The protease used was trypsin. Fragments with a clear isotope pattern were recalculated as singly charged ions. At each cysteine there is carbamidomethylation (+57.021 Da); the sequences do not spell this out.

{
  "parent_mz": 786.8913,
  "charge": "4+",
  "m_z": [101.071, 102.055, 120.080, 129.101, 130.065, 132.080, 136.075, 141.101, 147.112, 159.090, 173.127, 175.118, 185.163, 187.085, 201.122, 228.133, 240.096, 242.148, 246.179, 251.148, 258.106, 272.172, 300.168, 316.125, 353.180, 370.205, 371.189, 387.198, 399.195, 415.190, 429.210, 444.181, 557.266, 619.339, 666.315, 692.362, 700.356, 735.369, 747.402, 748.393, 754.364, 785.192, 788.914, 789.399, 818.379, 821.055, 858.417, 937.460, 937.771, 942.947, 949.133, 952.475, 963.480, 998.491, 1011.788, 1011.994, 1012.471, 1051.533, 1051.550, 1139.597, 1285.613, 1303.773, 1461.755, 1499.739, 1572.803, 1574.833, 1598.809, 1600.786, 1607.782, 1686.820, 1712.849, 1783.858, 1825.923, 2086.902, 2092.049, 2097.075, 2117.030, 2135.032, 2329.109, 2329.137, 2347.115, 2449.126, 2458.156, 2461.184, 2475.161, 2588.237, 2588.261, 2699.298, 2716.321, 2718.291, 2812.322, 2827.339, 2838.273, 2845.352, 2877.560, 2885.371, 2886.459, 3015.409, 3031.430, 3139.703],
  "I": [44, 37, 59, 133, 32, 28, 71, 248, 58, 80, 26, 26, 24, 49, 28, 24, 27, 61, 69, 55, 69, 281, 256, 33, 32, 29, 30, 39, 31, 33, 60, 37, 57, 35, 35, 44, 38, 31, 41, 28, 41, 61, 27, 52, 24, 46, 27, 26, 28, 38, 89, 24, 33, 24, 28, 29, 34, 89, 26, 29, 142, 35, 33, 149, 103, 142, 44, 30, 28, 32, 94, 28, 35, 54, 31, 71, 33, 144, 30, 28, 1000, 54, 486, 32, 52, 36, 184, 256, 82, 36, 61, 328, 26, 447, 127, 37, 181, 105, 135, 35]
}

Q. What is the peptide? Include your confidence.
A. IWEQIQPDLHTNAECVATYKGAPFEVK (confidence 99%)

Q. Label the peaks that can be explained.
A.
- imm Q, 101.071
- imm E, 102.055
- imm F, 120.080
- y(1)-H2O, 129.101
- imm Y, 136.075
- y(1), 147.112
- imm W, 159.090
- int EQ-H2O, 240.096
- int QI, 242.148
- y(2), 246.179
- int LH, 251.148
- int EQ, 258.106
- a(2), 272.172
- b(2), 300.168
- int WE, 316.125
- int EQI-H2O, 353.180
- int QIQ, 370.205
- int EQI, 371.189
- b(3), 429.210
- int WEQ, 444.181
- b(4), 557.266
- y(5), 619.339
- y(13)++, 735.369
- y(7), 747.402
- y(17)++, 942.947
- y(25)+++, 949.133
- y(10), 1139.597
- y(23)-H2O++, 1285.613
- y(16), 1783.858
- y(19)-H2O, 2117.030
- y(19), 2135.032
- y(21)-H2O, 2329.109
- y(21), 2347.115
- y(22)-NH3, 2458.156
- y(22), 2475.161
- y(23), 2588.261
- y(24)-NH3, 2699.298
- y(24), 2716.321
- y(25)-H2O, 2827.339
- y(25), 2845.352
- y(26), 3031.430

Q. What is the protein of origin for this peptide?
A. Aminoacyl tRNA synthase complex-interacting multifunctional protein 1 (Aimp1, P31230, Mus musculus), residues 268 to 294.